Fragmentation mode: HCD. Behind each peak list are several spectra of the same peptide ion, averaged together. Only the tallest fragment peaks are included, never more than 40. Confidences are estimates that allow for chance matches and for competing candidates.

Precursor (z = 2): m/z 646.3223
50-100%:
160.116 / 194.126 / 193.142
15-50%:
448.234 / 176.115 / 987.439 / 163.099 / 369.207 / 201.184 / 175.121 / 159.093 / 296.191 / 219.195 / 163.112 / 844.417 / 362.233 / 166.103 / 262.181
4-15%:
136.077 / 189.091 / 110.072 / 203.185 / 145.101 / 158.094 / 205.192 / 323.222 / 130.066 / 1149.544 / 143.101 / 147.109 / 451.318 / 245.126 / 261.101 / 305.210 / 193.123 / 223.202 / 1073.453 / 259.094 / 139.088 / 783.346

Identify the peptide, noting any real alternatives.
[+304.2054]-GFGYDWSR [99%]

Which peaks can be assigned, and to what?
136.077 [imm. Y]; 158.094 [y_1-NH3]; 159.093 [imm. W]; 175.121 [y_1]; 245.126 [y_2-NH3]; 305.210 [tag ion]; 362.233 [b_1]; 448.234 [y_3]; 783.346 [y_6]; 844.417 [b_5]

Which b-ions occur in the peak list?
b1 and b5.

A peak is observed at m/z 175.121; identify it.
m/z 175.121 represents y_1, namely the last residue (R), charge 1+.

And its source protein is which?
Leucine--tRNA ligase (leuS, P07813), residues 116 to 123.